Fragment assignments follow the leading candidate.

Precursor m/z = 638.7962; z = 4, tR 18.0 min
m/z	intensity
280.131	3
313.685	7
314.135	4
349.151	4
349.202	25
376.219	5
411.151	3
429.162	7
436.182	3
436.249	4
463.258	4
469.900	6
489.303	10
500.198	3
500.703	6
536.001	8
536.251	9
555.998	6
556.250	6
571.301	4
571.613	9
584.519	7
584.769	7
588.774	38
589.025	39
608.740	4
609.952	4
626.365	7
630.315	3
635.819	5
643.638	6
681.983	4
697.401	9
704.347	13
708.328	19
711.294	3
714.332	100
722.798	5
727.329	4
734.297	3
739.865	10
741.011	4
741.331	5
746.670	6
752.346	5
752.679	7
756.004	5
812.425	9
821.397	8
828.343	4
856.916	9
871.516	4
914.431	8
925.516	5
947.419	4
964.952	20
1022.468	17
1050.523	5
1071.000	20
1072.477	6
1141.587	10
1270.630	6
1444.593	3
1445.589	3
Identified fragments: 376.219: y3 +QTK; 489.303: y4 +L; 626.365: y5 +H; 313.685: y5²⁺; 697.401: y6 +A; 349.202: y6²⁺; 812.425: y7 +D; 925.516: y8 +L; 463.258: y8²⁺; 1141.587: y10 +SE; 571.301: y10²⁺; 1270.630: y11 +E; 635.819: y11²⁺; 704.347: y12²⁺ +H; 469.900: y12³⁺; 739.865: y13²⁺ +A; 821.397: y14²⁺ +Y; 856.916: y15²⁺ +A; 571.613: y15³⁺; 914.431: y16²⁺ +D; 609.952: y16³⁺; 964.952: y17²⁺ +T; 643.638: y17³⁺; 1022.468: y18²⁺ +D; 681.983: y18³⁺; 1071.000: y19²⁺ +P; 714.332: y19³⁺; 752.346: y20³⁺ +N; 588.774: y21⁴⁺ +P; 280.131: b3-H2O; 314.135: PDT internal; 429.162: PDTD internal; 500.198: PDTDA internal; 589.025: y21⁴⁺+i; 752.679: y20³⁺+i
Sequences that fit:
* EAPNPDTDAYAHESELDAHLQTK, very strong, 99%
PTMs: none
Precursor error: +3.7 ppm
Cleavages seen: 18 of 22
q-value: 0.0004
Measured neutral mass: 2551.156 Da
Residues whose order the peaks leave open: E1-A2, S14-E15, Q21-K23

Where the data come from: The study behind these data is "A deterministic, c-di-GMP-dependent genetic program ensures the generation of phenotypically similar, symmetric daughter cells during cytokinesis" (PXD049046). The sample was sourced from Myxococcus xanthus. Sample conditions: material: cells; treatment: biotin 100 µM and cephalexin 35 µg/ml; time: 4 h; medium: 1% CTT liquid medium; extract: streptavidin enrichment of biotinylated proteins, on-bead tryptic digest. Proteins were digested with trypsin. The instrument in this experiment was Orbitrap Exploris 480; ions were fragmented by HCD.